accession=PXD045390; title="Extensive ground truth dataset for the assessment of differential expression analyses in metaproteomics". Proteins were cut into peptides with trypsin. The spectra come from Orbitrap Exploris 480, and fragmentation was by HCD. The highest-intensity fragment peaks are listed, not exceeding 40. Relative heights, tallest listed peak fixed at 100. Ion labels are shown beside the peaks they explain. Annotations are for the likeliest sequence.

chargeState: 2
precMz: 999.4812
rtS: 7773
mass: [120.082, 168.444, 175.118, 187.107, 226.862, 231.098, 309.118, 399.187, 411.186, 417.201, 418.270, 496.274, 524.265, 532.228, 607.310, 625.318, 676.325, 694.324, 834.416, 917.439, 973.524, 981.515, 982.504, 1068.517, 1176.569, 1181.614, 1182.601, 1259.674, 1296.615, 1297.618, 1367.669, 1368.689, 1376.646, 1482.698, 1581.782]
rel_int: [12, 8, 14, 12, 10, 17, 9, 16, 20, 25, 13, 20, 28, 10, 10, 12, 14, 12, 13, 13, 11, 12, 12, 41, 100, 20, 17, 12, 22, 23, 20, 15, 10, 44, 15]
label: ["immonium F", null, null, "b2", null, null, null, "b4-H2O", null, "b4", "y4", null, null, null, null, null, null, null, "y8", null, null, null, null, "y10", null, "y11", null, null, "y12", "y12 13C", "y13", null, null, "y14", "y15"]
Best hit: VSTEVDADLSFDTEASLAK
Probability: 99%
Modifications: none; Backbone bonds with an ion: 9 of 18; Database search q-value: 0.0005; Order taken from the database: V1-S2, T3-E4, S10-F11, D12-A15, S16-K19